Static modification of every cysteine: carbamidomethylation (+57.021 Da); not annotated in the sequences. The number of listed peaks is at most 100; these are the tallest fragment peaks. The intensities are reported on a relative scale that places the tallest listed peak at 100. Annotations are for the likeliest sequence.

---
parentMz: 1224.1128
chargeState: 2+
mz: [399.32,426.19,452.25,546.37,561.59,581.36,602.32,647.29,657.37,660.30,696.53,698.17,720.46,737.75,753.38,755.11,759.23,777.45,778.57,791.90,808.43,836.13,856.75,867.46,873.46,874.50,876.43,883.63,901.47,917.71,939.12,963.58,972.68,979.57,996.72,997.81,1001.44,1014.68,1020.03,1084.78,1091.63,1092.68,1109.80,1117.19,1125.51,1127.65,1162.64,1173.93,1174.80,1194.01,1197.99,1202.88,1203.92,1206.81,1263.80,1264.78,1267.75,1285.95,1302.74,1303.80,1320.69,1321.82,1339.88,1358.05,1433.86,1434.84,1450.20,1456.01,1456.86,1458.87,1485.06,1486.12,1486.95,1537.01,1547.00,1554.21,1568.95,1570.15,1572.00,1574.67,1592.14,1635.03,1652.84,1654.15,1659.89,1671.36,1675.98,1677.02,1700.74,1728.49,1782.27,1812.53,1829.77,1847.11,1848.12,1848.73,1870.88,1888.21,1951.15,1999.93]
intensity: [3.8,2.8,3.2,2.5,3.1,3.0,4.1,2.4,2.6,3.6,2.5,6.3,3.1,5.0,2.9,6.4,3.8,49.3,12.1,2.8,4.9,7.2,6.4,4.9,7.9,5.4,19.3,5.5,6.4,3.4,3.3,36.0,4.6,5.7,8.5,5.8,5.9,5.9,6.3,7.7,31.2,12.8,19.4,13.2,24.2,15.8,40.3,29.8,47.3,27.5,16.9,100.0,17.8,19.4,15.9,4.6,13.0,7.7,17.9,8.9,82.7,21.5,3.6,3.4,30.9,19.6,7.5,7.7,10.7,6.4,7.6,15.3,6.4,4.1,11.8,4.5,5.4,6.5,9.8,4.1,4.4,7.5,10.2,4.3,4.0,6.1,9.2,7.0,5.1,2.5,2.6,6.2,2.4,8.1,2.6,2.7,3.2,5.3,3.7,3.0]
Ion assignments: 720.46 y6+, 777.45 y7+, 876.43 y8+, 963.58 y9+, 1091.63 y10+, 1162.64 y11+, 1263.80 y12+, 1320.69 y13+, 1433.86 y14+, 1547.00 y15+, 1675.98 y16+, 1847.11 y17+, 901.47 b8+, 1014.68 b9+, 1127.65 b10+, 1285.95 b12+, 1572.00 b15+, 1888.21 b18+, 1302.74 y13-H2O+, 883.63 b8-H2O+, 996.72 b9-H2O+, 1109.80 b10-H2O+, 1267.75 b12-H2O+, 1339.88 b13-NH3+, 1456.86 a14+, 778.57 y7+ 13C, 997.81 b9-H2O+ 13C, 1092.68 y10+ 13C, 1264.78 y12+ 13C, 1303.80 y13-H2O+ 13C, 1321.82 y13+ 13C, 1434.84 y14+ 13C, 1677.02 y16+ 13C, 1848.12 y17+ 13C
Proposed peptide: ELSGTIK(+43.01)EILGTAQSVGCNVDGR
Posterior probability: 0.85
Mods: carbamylation on K7 | Elemental formula: C100H171N31O38S | Monoisotopic mass: 2446.2122 Da | Precursor mass error: -0.5 ppm | Explained intensity: 49% | Backbone bonds with an ion: 13 of 22 | Order not fixed by the main ion series: E1-I6, N19-R23

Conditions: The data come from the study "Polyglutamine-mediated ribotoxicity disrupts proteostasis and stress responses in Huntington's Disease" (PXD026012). Species listed for the study: Homo sapiens and Mus musculus. Proteolysis: trypsin. Fragment m/z values are accurate only to about 0.5.